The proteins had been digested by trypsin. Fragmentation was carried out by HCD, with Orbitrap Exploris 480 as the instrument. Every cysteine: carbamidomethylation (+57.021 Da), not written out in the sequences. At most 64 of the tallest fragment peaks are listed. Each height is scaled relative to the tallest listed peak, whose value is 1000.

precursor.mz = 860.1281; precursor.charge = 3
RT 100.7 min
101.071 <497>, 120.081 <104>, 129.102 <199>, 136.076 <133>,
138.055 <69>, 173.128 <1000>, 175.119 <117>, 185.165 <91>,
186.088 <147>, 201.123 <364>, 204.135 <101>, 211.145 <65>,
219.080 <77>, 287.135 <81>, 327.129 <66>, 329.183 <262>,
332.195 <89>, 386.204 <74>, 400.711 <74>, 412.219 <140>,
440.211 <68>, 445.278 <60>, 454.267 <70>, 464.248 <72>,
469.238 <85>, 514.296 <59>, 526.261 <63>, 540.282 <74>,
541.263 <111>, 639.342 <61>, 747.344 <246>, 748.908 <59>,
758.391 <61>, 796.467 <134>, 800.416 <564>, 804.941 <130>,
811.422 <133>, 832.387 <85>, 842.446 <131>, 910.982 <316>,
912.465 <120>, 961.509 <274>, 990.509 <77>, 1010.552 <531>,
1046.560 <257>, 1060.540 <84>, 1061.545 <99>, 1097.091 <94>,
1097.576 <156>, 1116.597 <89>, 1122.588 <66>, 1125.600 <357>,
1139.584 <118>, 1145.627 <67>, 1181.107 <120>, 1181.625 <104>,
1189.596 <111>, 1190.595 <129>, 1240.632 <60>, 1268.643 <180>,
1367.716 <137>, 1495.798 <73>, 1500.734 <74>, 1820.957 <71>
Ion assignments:
a2: 173.128
y7: 800.416
y9: 1010.552
immonium Q: 101.071
b2: 201.123
y21^2+: 1125.600
y16^2+: 910.982
y17^2+: 961.509
b3: 329.183
y19^2+: 1046.560
y1-18: 129.102
y11: 1268.643
internal-QG: 186.088
y12: 1367.716
y14^2+: 804.941
y22-17^2+: 1181.107
y10: 1139.584
y2: 204.135
y20^2+: 1097.091
y21-18^2+: 1116.597
y3: 332.195
b5-18: 469.238
internal-QGT: 287.135
b4: 386.204
y7^2+: 400.711
y13: 1495.798
y16: 1820.957
internal-PDIK: 454.267
internal-PL: 211.145
b6-18: 526.261
b7-18: 639.342
y4: 445.278
Likeliest peptide: SIQGTGITPDIKVEEPLPEELQGK (near certain, 99%)
PTMs: none | Molecular formula: C113H188N28O40 | Calculated mass: 2577.3538 Da | Error: +3.4 ppm | Matched intensity: 68% | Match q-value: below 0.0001